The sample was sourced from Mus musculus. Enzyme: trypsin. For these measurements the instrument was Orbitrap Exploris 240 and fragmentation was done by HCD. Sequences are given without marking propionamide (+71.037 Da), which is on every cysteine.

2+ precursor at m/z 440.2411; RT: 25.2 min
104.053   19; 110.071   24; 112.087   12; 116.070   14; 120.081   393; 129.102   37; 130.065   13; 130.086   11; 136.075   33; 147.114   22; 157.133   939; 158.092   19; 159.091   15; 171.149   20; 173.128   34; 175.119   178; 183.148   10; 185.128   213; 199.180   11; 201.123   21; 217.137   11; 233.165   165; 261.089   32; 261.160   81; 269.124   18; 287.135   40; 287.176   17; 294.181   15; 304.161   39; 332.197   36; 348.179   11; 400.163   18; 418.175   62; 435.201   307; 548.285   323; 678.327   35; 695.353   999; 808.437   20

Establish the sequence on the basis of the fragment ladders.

From precursor m/z 440.2411 and charge 2+, the neutral mass comes to 878.468 Da.

The y ladder begins at 19.018 (water plus a proton) and is read from the C-terminus:
y1 175.119: +156.101 = R
y2 304.161: +129.042 = E
y3 435.201: +131.040 = M
y4 548.285: +113.084 = L/I
y5 695.353: +147.068 = F
y6 808.437: +113.084 = L/I
What is left from the last y ion to MH+: 71.04 = A

b ladder, starting at 1.007 for a proton, read from the N-terminus:
b2 185.128: +184.121 = a gap that may be A + L/I (this step gives no order)
b3 332.197: +147.069 = F

The matched peptide reads AIFLMER and has a calculated mass of 878.468 Da. Telling L from I takes more than these masses.

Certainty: 0.99
Ion assignments: Imm-M 104.053, Imm-R-NH3 112.087, Imm-F 120.081, a2 157.133, y1-NH3 158.092, y1 175.119, b2 185.128, IF-CO internal 233.165, ME internal 261.089, IF internal 261.160, y2-NH3 287.135, y2 304.161, b3 332.197, y5 2+ 348.179, y3-NH3 418.175, y3 435.201, y4 548.285, y5-NH3 678.327, y5 695.353, y6 808.437